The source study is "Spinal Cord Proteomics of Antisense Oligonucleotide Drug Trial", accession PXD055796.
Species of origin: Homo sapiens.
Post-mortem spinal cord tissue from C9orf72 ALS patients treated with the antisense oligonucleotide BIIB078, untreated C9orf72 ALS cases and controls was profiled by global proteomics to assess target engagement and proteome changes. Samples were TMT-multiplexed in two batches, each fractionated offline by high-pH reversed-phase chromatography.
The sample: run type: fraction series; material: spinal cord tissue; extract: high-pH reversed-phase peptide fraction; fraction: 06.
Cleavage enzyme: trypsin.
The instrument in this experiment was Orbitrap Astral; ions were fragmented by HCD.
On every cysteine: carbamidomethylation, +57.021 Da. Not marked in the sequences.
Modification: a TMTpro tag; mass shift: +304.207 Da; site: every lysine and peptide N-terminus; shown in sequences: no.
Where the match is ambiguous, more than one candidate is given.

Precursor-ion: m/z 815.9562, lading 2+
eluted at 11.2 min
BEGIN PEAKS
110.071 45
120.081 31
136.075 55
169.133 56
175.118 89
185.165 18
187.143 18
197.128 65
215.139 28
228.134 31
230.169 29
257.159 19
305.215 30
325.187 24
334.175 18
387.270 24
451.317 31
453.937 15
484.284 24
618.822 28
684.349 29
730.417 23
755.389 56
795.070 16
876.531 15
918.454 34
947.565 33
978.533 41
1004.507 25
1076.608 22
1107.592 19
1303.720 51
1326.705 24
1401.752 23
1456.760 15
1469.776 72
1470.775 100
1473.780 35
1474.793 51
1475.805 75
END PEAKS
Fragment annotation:
| m/z | ion |
|---|---|
| 175.118 | y(1) +R |
| 387.270 | y(3) +IV |
| 876.531 | y(7) |
| 947.565 | y(8) +A |
| 1076.608 | y(9) +E |
| 684.349 | b(3) +SYE |
| 755.389 | b(4) +A |
| 918.454 | b(5) +Y |
| 257.159 | y(2)-17 |
| 484.284 | y(4)-17 |
| 334.175 | AYV internal |
| 136.075 | immonium Y |
| 305.215 | whole tag |
Likeliest peptide: SYEAYVLNIVR, 0.99
PTMs: only the fixed ones
Calculated mass: 1629.9051 Da
Bonds covered: 6 of 10
Protein: Sodium/potassium-transporting ATPase subunit beta-1 (ATP1B1, P05026)
Residues: 97-107
Taxon: Homo sapiens
Order not fixed by the main ion series: S1-Y2, V6-N8, I9-V10